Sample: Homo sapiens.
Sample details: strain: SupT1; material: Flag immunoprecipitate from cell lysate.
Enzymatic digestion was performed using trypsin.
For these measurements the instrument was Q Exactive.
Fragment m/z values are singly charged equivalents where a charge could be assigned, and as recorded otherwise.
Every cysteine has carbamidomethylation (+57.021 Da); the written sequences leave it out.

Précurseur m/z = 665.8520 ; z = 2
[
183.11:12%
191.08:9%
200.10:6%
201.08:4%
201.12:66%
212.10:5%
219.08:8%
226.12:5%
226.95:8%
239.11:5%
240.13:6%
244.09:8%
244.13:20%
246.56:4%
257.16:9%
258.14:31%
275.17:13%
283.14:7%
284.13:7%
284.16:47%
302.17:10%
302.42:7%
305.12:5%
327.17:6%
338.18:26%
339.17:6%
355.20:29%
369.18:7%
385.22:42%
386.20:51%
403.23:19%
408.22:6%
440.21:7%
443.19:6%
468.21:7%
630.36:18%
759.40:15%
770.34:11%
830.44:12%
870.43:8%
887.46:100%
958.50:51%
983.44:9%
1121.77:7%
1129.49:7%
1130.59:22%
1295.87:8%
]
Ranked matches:
- TVTAAGAENIQQK - very high, 99%
Modifications: none | Molecular formula: C55H95N17O21 | Theoretical neutral mass: 1329.6888 Da | Explained intensity: 76% | Bond coverage: 9 of 12 | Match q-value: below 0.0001
Assigned peaks:
183.11	b2-H2O
200.10	AAG internal
201.12	b2
226.12	TAA-H2O internal
244.09	EN internal
244.13	TAA internal
257.16	y2-H2O
258.14	y2-NH3
275.17	y2
284.16	b3-H2O
302.17	b3
355.20	b4-H2O
385.22	y3-H2O
386.20	y3-NH3
403.23	y3
630.36	y5
759.40	y6
830.44	y7
870.43	y8-NH3
887.46	y8
958.50	y9
1130.59	y11